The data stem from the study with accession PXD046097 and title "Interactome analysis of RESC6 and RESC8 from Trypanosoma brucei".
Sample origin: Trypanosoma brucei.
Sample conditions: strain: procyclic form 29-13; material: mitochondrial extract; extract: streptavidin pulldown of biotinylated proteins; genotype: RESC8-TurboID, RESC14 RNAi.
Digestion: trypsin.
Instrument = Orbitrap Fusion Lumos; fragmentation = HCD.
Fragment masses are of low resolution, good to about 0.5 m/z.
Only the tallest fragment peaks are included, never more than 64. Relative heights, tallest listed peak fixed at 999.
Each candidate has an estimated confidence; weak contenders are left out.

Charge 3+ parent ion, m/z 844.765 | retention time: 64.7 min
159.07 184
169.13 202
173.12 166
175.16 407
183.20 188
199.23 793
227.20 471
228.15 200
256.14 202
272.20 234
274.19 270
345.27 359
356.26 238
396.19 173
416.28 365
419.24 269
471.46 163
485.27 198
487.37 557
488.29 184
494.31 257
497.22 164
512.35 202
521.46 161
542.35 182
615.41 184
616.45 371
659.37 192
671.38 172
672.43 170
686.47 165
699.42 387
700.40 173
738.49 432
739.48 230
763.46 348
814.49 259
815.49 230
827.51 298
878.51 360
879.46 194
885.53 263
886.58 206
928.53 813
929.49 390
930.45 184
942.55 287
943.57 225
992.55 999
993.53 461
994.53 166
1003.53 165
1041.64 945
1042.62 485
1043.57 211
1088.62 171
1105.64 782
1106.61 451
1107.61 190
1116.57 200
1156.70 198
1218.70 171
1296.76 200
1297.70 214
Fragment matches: 175.16 y1, 199.23 a2, 227.20 b2, 274.19 y2, 345.27 y3, 356.26 b3, 416.28 y4, 485.27 b4, 487.37 y5, 488.29 y5 isotope, 521.46 b10 2+, 542.35 b5, 616.45 y6, 738.49 b7, 739.48 b7 isotope, 763.46 y7, 878.51 y8, 879.46 y8 isotope, 885.53 b8 or b17 2+, 942.55 b9, 992.55 y9, 993.53 y9 isotope, 1041.64 b10, 1042.62 b10 isotope, 1105.64 y10, 1106.61 y10 isotope, 1156.70 b11, 1218.70 y11, 1296.76 b13-H2O
Matches:
1. IIEEGPVFGVDASIINDM[+15.9949]EAAAVR - 0.99
Chemical formula: C110H178N28O38S
Share of listed intensity explained: 59%
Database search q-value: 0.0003
From protein: Acetyl-CoA carboxylase, putative (Tb08.10K10.720, Q57YR7)
Location: 294-317
Taxon: Trypanosoma brucei
Precursor neutral mass: 2531.273 Da
Order not shown by the fragments: P6-V7, F8-G9, A12-S13